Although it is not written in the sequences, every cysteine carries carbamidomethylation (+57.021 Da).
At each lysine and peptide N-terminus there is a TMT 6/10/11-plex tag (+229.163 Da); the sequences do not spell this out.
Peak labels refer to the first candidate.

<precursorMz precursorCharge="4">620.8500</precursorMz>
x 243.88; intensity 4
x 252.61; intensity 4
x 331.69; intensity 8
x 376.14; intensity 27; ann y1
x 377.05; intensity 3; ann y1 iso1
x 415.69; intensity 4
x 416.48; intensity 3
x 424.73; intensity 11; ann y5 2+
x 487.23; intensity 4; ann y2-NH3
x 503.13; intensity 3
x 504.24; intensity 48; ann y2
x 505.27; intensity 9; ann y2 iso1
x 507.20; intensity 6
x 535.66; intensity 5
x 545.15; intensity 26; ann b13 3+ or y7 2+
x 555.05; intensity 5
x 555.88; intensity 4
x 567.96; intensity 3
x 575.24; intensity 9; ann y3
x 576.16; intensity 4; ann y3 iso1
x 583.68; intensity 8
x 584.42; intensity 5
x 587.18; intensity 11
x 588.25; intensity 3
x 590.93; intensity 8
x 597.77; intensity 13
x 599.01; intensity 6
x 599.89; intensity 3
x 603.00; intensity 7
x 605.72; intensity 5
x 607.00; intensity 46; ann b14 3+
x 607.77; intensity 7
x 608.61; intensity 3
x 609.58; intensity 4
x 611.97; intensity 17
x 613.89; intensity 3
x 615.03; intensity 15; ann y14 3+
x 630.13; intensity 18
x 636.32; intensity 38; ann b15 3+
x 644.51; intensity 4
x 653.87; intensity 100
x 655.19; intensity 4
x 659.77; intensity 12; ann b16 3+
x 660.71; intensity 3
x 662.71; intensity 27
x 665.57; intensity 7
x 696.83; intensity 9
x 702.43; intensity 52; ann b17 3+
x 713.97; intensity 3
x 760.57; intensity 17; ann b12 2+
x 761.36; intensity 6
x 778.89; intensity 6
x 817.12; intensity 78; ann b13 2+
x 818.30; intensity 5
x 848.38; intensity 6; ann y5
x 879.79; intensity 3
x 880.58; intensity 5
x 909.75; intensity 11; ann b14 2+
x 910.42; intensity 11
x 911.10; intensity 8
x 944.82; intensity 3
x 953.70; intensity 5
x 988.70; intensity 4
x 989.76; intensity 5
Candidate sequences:
  HGTLRPGVTNEQLWSAQK (prob. 99%)
Modified residues: only the fixed ones | Elemental formula: C104[13C]8H180N30[15N]2O31 | Theoretical neutral mass: 2479.3701 Da | Precursor mass error: +0.3 ppm | Share of listed intensity explained: 52% | Cleavages seen: 7 of 17 | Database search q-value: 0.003 | Residues the ladder does not order: H1-L4, R5-Q12

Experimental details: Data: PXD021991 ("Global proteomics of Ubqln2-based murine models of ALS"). The study's record names Homo sapiens and Mus musculus. Experimental condition: material: hippocampus; tmt channels: Ubqln2 knockout and wild type littermates mixed; method: TMT10-plex SPS-MS3, Orbitrap Fusion; fraction: 11. The peptides come from proteins digested with trypsin. The fragments were produced by CID. Expect fragment mass errors of up to 0.5 m/z.